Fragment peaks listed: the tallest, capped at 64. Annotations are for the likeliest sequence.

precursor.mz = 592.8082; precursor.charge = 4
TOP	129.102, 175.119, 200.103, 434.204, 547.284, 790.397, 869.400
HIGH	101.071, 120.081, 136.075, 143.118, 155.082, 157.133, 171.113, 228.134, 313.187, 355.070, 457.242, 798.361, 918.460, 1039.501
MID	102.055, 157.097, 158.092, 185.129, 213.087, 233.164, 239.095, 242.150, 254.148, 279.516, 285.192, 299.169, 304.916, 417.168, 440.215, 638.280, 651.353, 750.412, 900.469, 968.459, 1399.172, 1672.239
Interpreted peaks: 101.071 -> immonium Q; 102.055 -> immonium E; 129.102 -> internal-VG-CO; 143.118 -> internal-AV-CO; 157.097 -> internal-VG; 157.133 -> internal-AI-CO; 158.092 -> y1-NH3; 171.113 -> internal-AV; 175.119 -> y1; 185.129 -> internal-AI; 200.103 -> internal-GAA; 213.087 -> internal-PD; 228.134 -> internal-AVG; 242.150 -> internal-IQ; 299.169 -> internal-IQG; 313.187 -> internal-AIQ; 417.168 -> y4-NH3; 434.204 -> y4; 440.215 -> b4-NH3; 457.242 -> b4; 547.284 -> y5; 750.412 -> y16++; 790.397 -> y8; 798.361 -> b7; 869.400 -> b8; 918.460 -> y9; 968.459 -> b9; 1039.501 -> b10
Candidate: KDVNPDEAVAVGAAIQGSVLSGDR
Assignment confidence: probable, 90%
Modifications: none; Elemental formula: C99H166N30O37; Source protein: Chaperone protein DnaK (dnaK, Q0K757); Protein's organism: Cupriavidus necator; Precursor neutral mass: 2367.204 Da; Stretches of unproven order: K1-N4, P5-E7, V11-I15, G17-V19, S21-D23

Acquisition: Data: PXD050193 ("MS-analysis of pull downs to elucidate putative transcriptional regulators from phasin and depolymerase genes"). The sample derives from Cupriavidus necator H16. Promoter pull-down assays with crude protein extracts of a Ralstonia eutropha (Cupriavidus necator) H16-derived PHA copolymer-producing strain were used to find putative transcriptional regulators of the phasin gene phaP1 and the depolymerase genes phaZ3 and phaZ5. Extracts came from the growth phase (24 h, basal PHA) and the PHA-accumulation phase (72 h) on canola oil. Experimental condition: strain: Re2058/pCB113 (derived from H16); material: promoter pull-down eluate from crude protein extract; medium: mineral salts medium with canola oil and urea; treatment: promoter DNA pull-down. The proteins underwent trypsin digestion. These spectra were measured on Q Exactive HF. The software merged each recognised isotope cluster into one peak at charge 1.